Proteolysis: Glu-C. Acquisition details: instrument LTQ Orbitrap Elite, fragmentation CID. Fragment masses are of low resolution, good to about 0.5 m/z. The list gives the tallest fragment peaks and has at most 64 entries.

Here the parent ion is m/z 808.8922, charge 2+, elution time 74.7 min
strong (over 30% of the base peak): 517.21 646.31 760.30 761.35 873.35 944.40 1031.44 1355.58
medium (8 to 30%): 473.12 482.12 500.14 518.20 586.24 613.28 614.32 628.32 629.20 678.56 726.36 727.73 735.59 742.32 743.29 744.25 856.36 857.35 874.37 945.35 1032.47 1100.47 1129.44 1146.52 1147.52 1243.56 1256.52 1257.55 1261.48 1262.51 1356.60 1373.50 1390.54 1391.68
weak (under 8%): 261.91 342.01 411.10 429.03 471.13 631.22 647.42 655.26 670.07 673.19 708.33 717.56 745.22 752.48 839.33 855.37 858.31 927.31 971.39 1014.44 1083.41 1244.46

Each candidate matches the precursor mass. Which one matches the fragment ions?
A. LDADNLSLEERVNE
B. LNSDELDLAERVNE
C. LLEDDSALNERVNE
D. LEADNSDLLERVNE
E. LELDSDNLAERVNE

C, sequence LLEDDSALNERVNE. Looking at matched b and y ions, we get 11 for A, 14 for B, 25 for C, 14 for D and 19 for E.

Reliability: 0.99
Peak identities:
261.91	y2
471.13	b4
473.12	y8++
500.14	y4-NH3
517.21	y4
518.20	y4 isotope
586.24	b5
628.32	y5-H2O
629.20	y5-NH3
631.22	y11++
646.31	y5
647.42	y5 isotope
655.26	b6-H2O
673.19	b6
742.32	y6-H2O
743.29	y6-NH3 or y13-H2O++
744.25	b7
745.22	b7 isotope
752.48	y13++
760.30	y6
761.35	y6 isotope
839.33	b8-H2O
855.37	y7-H2O
856.36	y7-NH3
857.35	b8
858.31	b8 isotope
873.35	y7
874.37	y7 isotope
927.31	y8-NH3
944.40	y8
945.35	y8 isotope
971.39	b9
1014.44	y9-NH3
1031.44	y9
1032.47	y9 isotope
1083.41	b10-NH3
1100.47	b10
1129.44	y10-NH3
1146.52	y10
1147.52	y10 isotope
1243.56	y11-H2O
1256.52	b11
1257.55	b11 isotope
1261.48	y11
1262.51	y11 isotope
1355.58	b12
1356.60	b12 isotope
1373.50	y12-NH3
1390.54	y12
1391.68	y12 isotope